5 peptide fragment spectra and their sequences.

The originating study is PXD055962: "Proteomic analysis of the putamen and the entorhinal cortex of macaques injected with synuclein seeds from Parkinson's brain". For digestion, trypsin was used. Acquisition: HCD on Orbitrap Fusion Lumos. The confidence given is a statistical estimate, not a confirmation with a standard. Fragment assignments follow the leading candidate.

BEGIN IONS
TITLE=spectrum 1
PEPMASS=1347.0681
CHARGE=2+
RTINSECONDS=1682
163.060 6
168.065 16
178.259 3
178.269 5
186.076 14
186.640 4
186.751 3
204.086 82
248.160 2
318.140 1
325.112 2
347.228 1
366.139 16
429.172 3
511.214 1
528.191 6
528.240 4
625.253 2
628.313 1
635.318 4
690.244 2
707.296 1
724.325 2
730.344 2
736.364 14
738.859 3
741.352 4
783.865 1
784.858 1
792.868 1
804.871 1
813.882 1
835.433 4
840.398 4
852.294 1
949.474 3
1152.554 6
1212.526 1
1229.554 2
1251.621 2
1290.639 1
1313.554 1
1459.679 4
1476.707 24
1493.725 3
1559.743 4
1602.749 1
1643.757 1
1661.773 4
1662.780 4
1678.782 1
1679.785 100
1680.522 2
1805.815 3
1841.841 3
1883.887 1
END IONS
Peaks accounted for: 248.16 [y2 +TK]; 347.23 [y3 +V]; 635.32 [y5 +C(+57.02)Q]; 736.36 [y6 +T]; 835.43 [y7 +V]; 949.47 [y8 +N]; 1290.64 [y11 +NQV]; 429.17 [b4]; 528.24 [b5 +V]; 741.35 [b7 +NV]; 1229.55 [b11]; 511.21 [b5-17]; 625.25 [b6-17]; 724.33 [b7-17]; 1212.53 [b11-17]; 168.07 [ox HexNAc-2H2O]; 186.08 [ox HexNAc-H2O]; 204.09 [ox HexNAc]; 366.14 [ox HexHexNAc]; 528.19 [ox Hex2HexNAc]; 738.86 [Y0(2+)]; 840.40 [Y1(2+)]; 1476.71 [Y0]; 1679.79 [Y1]
First choice: ADNQVN(+1216.42)VTC(+57.02)QVTK
Match confidence: 90%
Also possible: none

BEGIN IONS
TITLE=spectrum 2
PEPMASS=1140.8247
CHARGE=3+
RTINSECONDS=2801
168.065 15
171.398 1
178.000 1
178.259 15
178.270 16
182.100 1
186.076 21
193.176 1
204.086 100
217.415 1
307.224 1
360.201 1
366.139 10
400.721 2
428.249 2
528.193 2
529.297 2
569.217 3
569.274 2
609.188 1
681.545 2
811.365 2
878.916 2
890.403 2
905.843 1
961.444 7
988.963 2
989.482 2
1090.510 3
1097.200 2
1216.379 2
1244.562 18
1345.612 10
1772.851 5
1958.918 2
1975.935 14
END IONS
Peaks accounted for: 569.27 [y4]; 890.40 [y7 +GTY]; 961.44 [y8 +A]; 1244.56 [y11 +PAD]; 1345.61 [y12 +T]; 428.25 [b4]; 529.30 [b5 +T]; 168.07 [ox HexNAc-2H2O]; 186.08 [ox HexNAc-H2O]; 204.09 [ox HexNAc]; 366.14 [ox HexHexNAc]; 528.19 [ox Hex2HexNAc]; 1772.85 [Y0]; 1975.94 [Y1]
First choice: ISNITPADAGTYYC(+57.02)VK carrying about 1648 Da of N-glycan of unsettled composition
Match confidence: 90%
Also possible: none

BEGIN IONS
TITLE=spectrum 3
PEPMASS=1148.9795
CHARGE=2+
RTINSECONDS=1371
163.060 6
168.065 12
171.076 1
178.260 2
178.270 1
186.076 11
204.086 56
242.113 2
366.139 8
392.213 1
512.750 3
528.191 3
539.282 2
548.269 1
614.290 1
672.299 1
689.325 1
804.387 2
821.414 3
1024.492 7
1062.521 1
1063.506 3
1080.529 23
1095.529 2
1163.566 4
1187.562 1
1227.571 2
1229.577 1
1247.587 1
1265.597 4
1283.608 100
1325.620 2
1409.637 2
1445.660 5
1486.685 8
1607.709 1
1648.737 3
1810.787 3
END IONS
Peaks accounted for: 392.21 [y4]; 539.28 [y5 +F]; 821.41 [y8 +PAN]; 689.33 [b7]; 804.39 [y8-17]; 171.08 [b2-18]; 242.11 [b3-18]; 672.30 [b7-17]; 168.07 [ox HexNAc-2H2O]; 186.08 [ox HexNAc-H2O]; 204.09 [ox HexNAc]; 366.14 [ox HexHexNAc]; 528.19 [ox Hex2HexNAc]; 1080.53 [Y0]; 1283.61 [Y1]; 1486.69 [Y2]; 1648.74 [Y3]; 1810.79 [Y4]
First choice: STAPAN(+1216.42)FSSAK
Match confidence: 90%
Also possible: none

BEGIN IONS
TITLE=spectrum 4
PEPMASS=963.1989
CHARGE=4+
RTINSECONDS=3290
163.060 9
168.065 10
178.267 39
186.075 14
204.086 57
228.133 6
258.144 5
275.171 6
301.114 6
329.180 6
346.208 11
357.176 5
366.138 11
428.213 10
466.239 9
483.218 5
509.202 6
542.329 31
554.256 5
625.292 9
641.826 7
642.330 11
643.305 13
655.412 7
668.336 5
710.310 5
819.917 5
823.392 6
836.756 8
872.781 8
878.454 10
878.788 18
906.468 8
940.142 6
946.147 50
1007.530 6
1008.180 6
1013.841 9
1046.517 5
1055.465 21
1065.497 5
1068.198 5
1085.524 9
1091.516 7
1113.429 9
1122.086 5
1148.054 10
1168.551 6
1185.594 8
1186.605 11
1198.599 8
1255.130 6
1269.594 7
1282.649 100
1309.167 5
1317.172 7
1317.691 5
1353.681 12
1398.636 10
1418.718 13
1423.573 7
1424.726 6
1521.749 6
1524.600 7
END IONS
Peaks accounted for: 275.17 [y2 +QK]; 346.21 [y3 +A]; 542.33 [y5 +PV]; 655.41 [y6 +I]; 329.18 [b4]; 466.24 [b5 +H]; 710.31 [b7 +ED]; 823.39 [b8 +I]; 1085.52 [b10 +YV]; 1198.60 [b11 +L]; 668.34 [b12(2+) +H]; 1046.52 [b19(2+)]; 258.14 [y2-17]; 1418.72 [y13-17]; 168.07 [ox HexNAc-2H2O]; 186.08 [ox HexNAc-H2O]; 204.09 [ox HexNAc]; 366.14 [ox HexHexNAc]; 878.45 [Y0(3+)]; 946.15 [Y1(3+)]; 1013.84 [Y2(3+)]; 1317.17 [Y0(2+)]; 301.11 [ENG internal]; 878.79 [Y0(3+) isotope]
First choice: GSALHEDIYVLHEN(+1216.42)GTLEIPVAQK
Match confidence: 90%
Also possible: none

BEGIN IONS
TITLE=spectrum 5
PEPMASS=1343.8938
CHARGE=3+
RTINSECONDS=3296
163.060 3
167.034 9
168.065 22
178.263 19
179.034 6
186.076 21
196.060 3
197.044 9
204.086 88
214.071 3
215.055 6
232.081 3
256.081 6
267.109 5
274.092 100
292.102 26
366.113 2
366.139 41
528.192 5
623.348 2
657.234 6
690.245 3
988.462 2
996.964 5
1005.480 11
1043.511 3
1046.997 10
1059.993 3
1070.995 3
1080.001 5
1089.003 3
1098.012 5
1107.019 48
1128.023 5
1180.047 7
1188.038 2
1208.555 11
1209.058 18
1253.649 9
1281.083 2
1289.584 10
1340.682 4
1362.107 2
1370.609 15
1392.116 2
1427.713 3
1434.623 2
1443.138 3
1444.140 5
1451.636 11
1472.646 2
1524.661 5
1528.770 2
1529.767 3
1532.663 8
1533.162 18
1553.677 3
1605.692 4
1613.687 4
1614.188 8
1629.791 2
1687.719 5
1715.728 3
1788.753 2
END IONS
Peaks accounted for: 623.35 [y5]; 1043.51 [y8 +QYE]; 1253.65 [y10 +PI]; 1340.68 [y11 +S]; 1427.71 [y12 +S]; 1528.77 [y13 +T]; 1629.79 [y14 +T]; 267.11 [b2 +HE]; 168.07 [ox HexNAc-2H2O]; 186.08 [ox HexNAc-H2O]; 204.09 [ox HexNAc]; 274.09 [ox NeuAc-H2O]; 292.10 [ox NeuAc]; 366.14 [ox HexHexNAc]; 528.19 [ox Hex2HexNAc]; 657.23 [ox HexHexNAcNeuAc]; 1005.48 [Y0(2+)]; 1107.02 [Y1(2+)]; 1180.05 [Y1+Fuc(2+)]; 1208.56 [Y2(2+)]; 1289.58 [Y3(2+)]; 1451.64 [Y5(2+)]; 1209.06 [Y2(2+) isotope]; 1529.77 [y13 isotope]
First choice: HEN(+2018.71)TTSSPIQYEFSLTR via the M+1 peak
Match confidence: 90%
Also possible: none